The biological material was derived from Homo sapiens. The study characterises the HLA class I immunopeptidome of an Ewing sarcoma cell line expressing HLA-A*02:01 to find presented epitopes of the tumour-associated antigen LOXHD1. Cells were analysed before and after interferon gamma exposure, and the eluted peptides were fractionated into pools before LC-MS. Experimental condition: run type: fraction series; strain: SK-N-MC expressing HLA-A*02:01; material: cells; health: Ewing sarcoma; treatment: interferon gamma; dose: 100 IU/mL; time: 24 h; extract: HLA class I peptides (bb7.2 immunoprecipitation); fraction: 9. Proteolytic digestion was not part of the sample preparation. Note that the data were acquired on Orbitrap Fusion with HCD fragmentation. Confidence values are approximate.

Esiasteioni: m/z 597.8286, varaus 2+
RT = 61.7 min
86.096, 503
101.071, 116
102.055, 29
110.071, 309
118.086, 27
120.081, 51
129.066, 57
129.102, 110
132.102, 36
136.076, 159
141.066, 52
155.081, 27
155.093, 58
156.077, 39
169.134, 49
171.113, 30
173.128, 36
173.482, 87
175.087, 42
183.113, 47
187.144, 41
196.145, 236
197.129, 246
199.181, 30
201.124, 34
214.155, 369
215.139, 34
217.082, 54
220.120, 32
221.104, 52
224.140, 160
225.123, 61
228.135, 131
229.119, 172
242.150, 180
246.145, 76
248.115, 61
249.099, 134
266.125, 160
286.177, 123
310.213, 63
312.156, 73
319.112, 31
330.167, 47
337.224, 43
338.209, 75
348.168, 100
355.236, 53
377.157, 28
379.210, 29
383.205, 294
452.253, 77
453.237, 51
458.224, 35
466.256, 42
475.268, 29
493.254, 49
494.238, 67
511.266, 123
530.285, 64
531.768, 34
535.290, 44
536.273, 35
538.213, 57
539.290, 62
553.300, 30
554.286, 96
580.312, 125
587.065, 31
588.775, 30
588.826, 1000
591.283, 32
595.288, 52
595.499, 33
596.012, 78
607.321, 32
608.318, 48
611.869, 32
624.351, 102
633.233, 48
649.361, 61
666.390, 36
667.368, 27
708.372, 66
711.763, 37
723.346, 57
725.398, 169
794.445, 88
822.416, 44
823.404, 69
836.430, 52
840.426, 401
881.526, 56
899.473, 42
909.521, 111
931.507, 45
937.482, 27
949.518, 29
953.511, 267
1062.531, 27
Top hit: QLIDTLQHQV, 99%
Mods: none; Elemental formula: C52H87N15O17; Calculated monoisotopic mass: 1193.6404 Da; Explained intensity: 68%; Bonds covered: 8 of 9; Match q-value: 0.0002; From protein: Uveal autoantigen with coiled-coil domains and ankyrin repeats (UACA, Q9BZF9); Location: 1354-1363; Organism: Homo sapiens; Order taken from the database: Q1-L2
Peaks accounted for: y1 +V 118.086; y2 +Q 246.145; y3 +H 383.205; y4 +Q 511.266; y5 +L 624.351; y6 +T 725.398; y7 +D 840.426; y8 +I 953.511; b2 +QL 242.150; b3 +I 355.236; b8 949.518; b9++ +Q 539.290; y2-H2O 228.135; y2-NH3 229.119; y4-H2O 493.254; y4-NH3 494.238; y5-NH3 607.321; y6-NH3 708.372; y7-H2O 822.416; y7-NH3 823.404; b2-H2O 224.140; b2-NH3 225.123; b3-H2O 337.224; b3-NH3 338.209; b4-H2O 452.253; b4-NH3 453.237; b5-H2O 553.300; b5-NH3 554.286; b6-H2O 666.390; b6-NH3 667.368; b7-H2O 794.445; b8-H2O 931.507; b8-H2O++ 466.256; b9-H2O++ 530.285; a1 101.071; a2 214.155; precursor-H2O++ 588.826; int. TL-CO 187.144; int. TL-H2O 197.129; int. TL 215.139; int. DT 217.082; int. QH 266.125; int. IDT-H2O 312.156; int. IDT 330.167; int. LQH 379.210; int. DTLQ 458.224; imm. L/I 86.096; imm. H 110.071